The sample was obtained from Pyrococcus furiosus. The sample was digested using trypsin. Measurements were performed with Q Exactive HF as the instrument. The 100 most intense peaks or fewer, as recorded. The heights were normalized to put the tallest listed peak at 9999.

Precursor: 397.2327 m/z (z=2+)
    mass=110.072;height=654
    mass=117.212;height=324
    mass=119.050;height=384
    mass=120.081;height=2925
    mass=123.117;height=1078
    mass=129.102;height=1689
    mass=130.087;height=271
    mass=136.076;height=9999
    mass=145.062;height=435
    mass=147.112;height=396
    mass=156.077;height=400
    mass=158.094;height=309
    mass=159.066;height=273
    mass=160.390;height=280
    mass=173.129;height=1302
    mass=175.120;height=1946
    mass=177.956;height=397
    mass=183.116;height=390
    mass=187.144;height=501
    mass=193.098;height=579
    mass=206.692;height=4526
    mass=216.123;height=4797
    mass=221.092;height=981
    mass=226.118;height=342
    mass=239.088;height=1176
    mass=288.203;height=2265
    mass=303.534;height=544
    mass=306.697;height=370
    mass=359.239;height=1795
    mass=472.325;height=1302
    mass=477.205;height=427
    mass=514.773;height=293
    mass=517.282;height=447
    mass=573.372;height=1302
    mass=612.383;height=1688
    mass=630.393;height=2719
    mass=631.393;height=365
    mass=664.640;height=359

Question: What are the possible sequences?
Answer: YGTLAIR (confidence 0.99)

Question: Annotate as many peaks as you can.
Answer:
175.120  y1
288.203  y2
359.239  y3
472.325  y4
573.372  y5
630.393  y6
221.092  b2
158.094  y1-NH3
612.383  y6-H2O
306.697  y6-H2O²⁺
193.098  a2
136.076  Y immonium
631.393  y6 M+1

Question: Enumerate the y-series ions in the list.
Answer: y1, y2, y3, y4, y5 and y6.

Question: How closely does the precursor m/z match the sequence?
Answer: m/z (calc) = 397.2320; error = +1.8 ppm.

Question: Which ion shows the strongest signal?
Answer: Ion: Y immonium. m/z: 136.076. Corresponds to the immonium ion of tyrosine.